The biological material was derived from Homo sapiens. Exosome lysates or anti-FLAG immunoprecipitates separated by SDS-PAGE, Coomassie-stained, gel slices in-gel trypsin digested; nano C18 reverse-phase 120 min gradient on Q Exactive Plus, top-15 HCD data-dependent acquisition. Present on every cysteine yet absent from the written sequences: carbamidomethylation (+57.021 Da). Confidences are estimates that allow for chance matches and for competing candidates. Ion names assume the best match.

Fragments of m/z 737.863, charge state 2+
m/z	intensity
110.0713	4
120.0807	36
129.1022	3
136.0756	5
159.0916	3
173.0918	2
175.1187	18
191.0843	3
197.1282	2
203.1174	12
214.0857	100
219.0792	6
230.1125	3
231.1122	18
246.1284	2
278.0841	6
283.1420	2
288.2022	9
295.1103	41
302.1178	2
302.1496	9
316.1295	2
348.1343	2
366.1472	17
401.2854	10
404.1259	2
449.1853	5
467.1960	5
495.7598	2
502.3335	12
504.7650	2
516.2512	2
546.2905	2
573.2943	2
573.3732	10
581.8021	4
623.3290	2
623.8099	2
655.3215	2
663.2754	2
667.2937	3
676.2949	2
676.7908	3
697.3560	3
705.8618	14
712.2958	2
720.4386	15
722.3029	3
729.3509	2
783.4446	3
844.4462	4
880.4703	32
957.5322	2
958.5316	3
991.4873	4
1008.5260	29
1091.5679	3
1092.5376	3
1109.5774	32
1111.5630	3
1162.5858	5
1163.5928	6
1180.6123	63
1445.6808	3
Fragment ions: 1180.61 = y10; 295.11 = b2; 120.08 = imm(F); 1109.58 = y9; 880.47 = y7; 1008.53 = y8; 175.12 = y1; 231.11 = b2-CH4SO; 366.15 = b3; 720.44 = y6; 705.86 = precursor-CH4SO^2; 502.33 = y4; 573.37 = y5; 401.29 = y3; 302.15 = b3-CH4SO; 288.20 = y2; 219.08 = internal M(+15.99)A; 1163.59 = y10-NH3; 467.20 = b4; 449.19 = b4-H2O; 581.80 = y10-H2O^2; 230.11 = internal TQ; 191.08 = internal M(+15.99)A-CO; 1091.57 = y9-H2O; 729.35 = precursor-NH3^2; 348.13 = b3-H2O; 655.32 = y11-H2O^2; 495.76 = y8-H2O^2; 546.29 = y9-H2O^2; 173.09 = internal AT; 504.77 = y8^2
Putative IDs:
1) FM(+15.99)ATQCFATLIR (99%)
Mods: oxidation on M2
Calculated monoisotopic mass: 1473.7108 Da
Share of listed intensity explained: 67%
Protein's organism: Homo sapiens
Precursor neutral mass: 1473.711 Da